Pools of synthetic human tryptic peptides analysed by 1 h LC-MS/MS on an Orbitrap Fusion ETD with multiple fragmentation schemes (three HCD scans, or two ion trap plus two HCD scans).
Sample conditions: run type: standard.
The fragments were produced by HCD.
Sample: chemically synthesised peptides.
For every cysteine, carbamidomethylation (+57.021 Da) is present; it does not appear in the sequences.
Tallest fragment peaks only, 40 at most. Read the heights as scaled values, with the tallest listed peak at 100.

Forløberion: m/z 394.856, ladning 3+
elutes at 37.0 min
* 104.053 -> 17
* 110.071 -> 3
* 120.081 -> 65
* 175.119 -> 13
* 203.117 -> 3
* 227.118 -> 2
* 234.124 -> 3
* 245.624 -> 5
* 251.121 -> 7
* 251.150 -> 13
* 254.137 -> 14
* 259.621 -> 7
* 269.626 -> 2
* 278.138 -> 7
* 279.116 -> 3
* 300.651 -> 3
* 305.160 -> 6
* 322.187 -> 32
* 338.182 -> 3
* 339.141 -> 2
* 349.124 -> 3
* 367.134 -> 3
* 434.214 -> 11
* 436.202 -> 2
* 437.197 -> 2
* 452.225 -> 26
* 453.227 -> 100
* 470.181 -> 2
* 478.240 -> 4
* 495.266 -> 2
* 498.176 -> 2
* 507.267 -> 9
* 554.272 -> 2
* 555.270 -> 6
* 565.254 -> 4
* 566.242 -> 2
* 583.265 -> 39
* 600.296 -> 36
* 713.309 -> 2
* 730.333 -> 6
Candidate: LHSNMFMFR, 99%
Mods: none; Formula: C53H79N15O12S2; Monoisotopic mass: 1181.5474 Da; Intensity explained: 86%; Stretches of unproven order: L1-H2
Ions assigned: 453.23 y3, 120.08 immonium F, 583.27 b5, 600.30 y4, 322.19 y2, 452.23 b4, 104.05 immonium M, 175.12 y1, 251.15 b2, 434.21 b4-18, 251.12 int. MF-28, 305.16 y2-17, 730.33 b6, 555.27 a5, 565.25 b5-18, 338.18 b3, 110.07 immonium H, 300.65 y4^2+, 279.12 int. MF, 566.24 b5-17, 436.20 y3-17, 227.12 y3^2+, 713.31 b6-17, 470.18 int. HSNM, 339.14 int. HSN